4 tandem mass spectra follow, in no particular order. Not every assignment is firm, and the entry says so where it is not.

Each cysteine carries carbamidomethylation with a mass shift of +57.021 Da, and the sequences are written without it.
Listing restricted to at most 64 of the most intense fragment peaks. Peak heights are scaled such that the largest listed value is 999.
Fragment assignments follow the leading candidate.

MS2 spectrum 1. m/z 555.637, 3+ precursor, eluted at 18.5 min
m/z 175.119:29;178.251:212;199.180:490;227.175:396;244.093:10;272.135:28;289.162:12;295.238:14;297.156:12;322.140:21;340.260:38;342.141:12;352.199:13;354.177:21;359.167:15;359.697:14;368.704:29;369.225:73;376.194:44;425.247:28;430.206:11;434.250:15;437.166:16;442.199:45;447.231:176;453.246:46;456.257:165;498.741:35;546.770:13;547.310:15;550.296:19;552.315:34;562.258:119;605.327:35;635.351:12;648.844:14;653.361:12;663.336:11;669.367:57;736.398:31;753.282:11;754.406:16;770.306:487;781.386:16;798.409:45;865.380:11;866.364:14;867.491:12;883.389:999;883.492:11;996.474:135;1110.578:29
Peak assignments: 456.257 = y(4), 369.225 = y(3), 669.367 = y(6), 453.246 = b(5), 798.409 = y(7), 552.315 = b(6), 736.398 = b(8)-H2O, 1110.578 = b(11), 175.119 = y(1), 425.247 = a(5), 354.177 = b(4), 781.386 = y(7)-NH3, 754.406 = b(8), 352.199 = y(3)-NH3, 635.351 = b(7)-H2O, 867.491 = b(9), 653.361 = b(7), 297.156 = b(3)
ID: PAQGVVTTLENVSPPR
Assignment confidence: 90%
Alternative assignments: none close
Modifications: none
Stretches of unproven order: P1-Q3

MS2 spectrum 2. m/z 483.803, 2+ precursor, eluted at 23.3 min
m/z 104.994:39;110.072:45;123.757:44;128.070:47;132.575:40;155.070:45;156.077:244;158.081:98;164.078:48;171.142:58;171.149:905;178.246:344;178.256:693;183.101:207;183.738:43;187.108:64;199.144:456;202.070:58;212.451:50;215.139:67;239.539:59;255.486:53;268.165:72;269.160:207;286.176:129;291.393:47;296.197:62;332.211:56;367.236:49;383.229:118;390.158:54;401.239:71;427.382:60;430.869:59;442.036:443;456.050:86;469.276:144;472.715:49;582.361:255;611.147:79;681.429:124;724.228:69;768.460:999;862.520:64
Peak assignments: 768.460 = y(7), 171.149 = a(2), 199.144 = b(2), 582.361 = y(5), 156.077 = y(1), 269.160 = y(2), 469.276 = y(4), 286.176 = b(3), 681.429 = y(6), 268.165 = b(3)-H2O, 401.239 = internal SVLT, 215.139 = internal LT, 187.108 = internal VS, 332.211 = y(6)-H2O^2, 367.236 = b(4)-H2O, 110.072 = immonium H
ID: VVSVLTVLH
Assignment confidence: 99%
Alternative assignments: none close
Modifications: none
Stretches of unproven order: T6-V7

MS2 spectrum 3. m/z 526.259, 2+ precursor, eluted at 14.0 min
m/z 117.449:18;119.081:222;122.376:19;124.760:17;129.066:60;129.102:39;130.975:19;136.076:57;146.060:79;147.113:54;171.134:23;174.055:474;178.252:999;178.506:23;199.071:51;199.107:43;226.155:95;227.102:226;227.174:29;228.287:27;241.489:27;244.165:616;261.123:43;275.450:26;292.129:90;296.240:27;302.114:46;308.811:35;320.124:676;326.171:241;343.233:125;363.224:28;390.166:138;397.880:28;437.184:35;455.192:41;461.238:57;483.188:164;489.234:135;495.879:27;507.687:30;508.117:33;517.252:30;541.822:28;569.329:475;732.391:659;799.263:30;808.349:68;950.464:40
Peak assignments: 320.124 = b(2), 732.391 = y(6), 244.165 = y(2), 569.329 = y(5), 326.171 = internal PEV, 227.102 = internal PE, 483.188 = b(3), 390.166 = internal YPE, 489.234 = internal YPEV, 343.233 = y(3), 226.155 = y(2)-H2O, 292.129 = a(2), 808.349 = b(6), 136.076 = immonium Y, 147.113 = y(1), 302.114 = b(2)-H2O, 261.123 = internal YP, 199.107 = internal PE-CO, 455.192 = a(3), 950.464 = y(7), 129.102 = y(1)-H2O, 517.252 = prec-H2O^2
ID: TW(+31.99)YPEVPK
Assignment confidence: 90%
Alternative assignments: none close
Modifications: dioxidation on W2
Stretches of unproven order: P4-E5

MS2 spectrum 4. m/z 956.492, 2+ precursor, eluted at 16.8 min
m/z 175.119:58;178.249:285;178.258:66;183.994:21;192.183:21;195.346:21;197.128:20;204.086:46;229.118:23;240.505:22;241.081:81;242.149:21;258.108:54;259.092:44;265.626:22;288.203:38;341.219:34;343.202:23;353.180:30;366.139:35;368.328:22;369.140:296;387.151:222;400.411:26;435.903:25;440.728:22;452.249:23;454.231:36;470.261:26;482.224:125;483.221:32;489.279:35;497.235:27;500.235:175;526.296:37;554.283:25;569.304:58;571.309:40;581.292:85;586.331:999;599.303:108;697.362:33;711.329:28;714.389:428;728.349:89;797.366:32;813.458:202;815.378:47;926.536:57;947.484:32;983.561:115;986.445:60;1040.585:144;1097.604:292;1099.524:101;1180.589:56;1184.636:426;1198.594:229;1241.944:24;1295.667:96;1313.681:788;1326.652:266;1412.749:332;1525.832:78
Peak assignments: none
ID: no confident match

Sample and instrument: The material is from Homo sapiens. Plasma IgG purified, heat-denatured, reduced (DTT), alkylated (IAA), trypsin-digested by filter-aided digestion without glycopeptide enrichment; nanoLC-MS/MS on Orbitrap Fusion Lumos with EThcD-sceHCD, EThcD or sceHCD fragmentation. Digestion of the proteins employed trypsin. The mass spectrometer used was Orbitrap Fusion Lumos, with HCD as the fragmentation method.